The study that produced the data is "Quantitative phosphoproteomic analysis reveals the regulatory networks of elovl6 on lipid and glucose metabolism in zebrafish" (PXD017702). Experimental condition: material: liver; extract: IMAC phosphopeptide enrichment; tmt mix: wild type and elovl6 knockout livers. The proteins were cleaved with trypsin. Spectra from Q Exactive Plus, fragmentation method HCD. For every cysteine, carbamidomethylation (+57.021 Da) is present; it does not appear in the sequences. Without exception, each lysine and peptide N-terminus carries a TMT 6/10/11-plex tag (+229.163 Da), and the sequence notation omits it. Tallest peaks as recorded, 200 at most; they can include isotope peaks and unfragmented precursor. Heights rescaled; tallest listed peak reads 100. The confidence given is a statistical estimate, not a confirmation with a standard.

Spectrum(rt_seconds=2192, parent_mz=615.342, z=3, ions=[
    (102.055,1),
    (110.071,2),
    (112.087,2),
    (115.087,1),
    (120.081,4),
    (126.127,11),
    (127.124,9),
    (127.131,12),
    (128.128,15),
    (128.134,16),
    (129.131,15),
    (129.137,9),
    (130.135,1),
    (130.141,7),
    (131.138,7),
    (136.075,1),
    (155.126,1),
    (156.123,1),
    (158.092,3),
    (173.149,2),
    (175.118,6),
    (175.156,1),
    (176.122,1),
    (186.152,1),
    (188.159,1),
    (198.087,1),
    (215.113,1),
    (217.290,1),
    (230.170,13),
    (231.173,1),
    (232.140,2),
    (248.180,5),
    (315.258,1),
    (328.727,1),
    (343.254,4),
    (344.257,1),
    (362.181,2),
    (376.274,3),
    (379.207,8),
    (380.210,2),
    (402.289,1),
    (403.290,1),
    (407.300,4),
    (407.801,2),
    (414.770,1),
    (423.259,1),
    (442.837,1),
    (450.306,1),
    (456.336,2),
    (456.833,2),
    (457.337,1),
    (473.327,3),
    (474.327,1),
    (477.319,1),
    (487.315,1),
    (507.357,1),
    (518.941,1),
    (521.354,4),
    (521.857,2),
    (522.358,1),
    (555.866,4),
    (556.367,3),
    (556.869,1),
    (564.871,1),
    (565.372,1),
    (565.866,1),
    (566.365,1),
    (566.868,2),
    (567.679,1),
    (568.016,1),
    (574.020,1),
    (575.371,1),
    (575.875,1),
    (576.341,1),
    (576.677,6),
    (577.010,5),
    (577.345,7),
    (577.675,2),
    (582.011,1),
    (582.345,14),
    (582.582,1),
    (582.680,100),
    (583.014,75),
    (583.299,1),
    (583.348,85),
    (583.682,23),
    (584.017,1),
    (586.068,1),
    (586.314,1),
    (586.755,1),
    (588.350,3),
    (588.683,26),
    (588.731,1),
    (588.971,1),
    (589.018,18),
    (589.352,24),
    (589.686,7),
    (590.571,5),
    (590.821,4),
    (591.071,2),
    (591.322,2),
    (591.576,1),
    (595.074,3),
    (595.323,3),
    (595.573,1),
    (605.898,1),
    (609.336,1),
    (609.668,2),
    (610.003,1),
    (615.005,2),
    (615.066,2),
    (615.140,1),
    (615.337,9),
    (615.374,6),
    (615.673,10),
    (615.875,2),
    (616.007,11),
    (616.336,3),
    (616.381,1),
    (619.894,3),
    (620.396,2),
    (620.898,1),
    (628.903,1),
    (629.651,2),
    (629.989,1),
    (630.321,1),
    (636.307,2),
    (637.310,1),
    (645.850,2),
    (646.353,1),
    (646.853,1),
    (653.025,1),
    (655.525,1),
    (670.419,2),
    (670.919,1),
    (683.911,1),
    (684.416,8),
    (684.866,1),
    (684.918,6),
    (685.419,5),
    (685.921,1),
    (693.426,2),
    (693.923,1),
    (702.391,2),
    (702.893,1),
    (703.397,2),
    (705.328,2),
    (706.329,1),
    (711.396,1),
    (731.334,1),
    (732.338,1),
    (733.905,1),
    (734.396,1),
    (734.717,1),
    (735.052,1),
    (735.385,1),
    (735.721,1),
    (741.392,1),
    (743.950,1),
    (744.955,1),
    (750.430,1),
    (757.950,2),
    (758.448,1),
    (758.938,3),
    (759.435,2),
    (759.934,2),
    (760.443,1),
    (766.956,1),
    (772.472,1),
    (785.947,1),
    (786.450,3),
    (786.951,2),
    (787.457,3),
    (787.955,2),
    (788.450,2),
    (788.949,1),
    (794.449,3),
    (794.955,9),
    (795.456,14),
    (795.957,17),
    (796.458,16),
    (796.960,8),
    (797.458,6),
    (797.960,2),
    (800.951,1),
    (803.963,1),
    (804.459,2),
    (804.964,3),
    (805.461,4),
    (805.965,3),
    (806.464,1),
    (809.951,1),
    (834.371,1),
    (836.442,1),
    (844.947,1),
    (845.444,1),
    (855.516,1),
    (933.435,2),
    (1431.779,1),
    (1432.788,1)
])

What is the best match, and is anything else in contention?
LIKVES(ph)QEFGR [99%]

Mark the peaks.
102.06: imm. E
112.09: imm. R-NH3
120.08: imm. F
126.13: tag reporter
127.12: tag reporter
127.13: tag reporter
128.13: tag reporter
128.13: tag reporter
129.13: tag reporter
129.14: tag reporter
130.14: tag reporter
130.14: tag reporter
131.14: tag reporter
158.09: y1-NH3
175.12: y1
176.12: y1 isotope
215.11: y2-NH3
230.17: cleaved tag
231.17: cleaved tag isotope
232.14: y2
315.26: a1
343.25: b1
344.26: b1 isotope
362.18: y3-NH3
379.21: y3
380.21: y3 isotope
407.30: b3++
407.80: b3++ isotope
456.34: b2
456.83: b4++
457.34: b4++ isotope
521.35: b5++
521.86: b5++ isotope
522.36: b5++ 2nd isotope
555.87: b6-H3PO4++
556.37: b6-H3PO4++ isotope
556.87: b6-H3PO4++ 2nd isotope
582.68: precursor-H3PO4+++
583.01: precursor-H3PO4+++ isotope
583.35: precursor-H3PO4+++ 2nd isotope
583.68: precursor-H3PO4+++ 3rd isotope
609.34: precursor-H2O+++
609.67: precursor-NH3+++
610.00: precursor-NH3+++ isotope
615.34: precursor+++
615.67: precursor+++ isotope
616.01: precursor+++ 2nd isotope
616.34: precursor+++ 3rd isotope
619.89: b7-H3PO4++
620.40: b7-H3PO4++ isotope
620.90: b7-H3PO4++ 2nd isotope
636.31: y5
637.31: y5 isotope
645.85: y9-H3PO4++
646.35: y9-H3PO4++ isotope
646.85: y9-H3PO4++ 2nd isotope
684.42: b8-H3PO4++
684.92: b8-H3PO4++ isotope
685.42: b8-H3PO4++ 2nd isotope
685.92: b8-H3PO4++ 3rd isotope
702.39: y10-H3PO4++
702.89: y10-H3PO4++ isotope
703.40: y10-H3PO4++ 2nd isotope
705.33: y6-H3PO4
706.33: y6-H3PO4 isotope
757.95: b9-H3PO4++
758.45: b9-H3PO4++ isotope
834.37: y7-H3PO4
933.44: y8-H3PO4

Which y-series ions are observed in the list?
y1, y2, y3 and y5.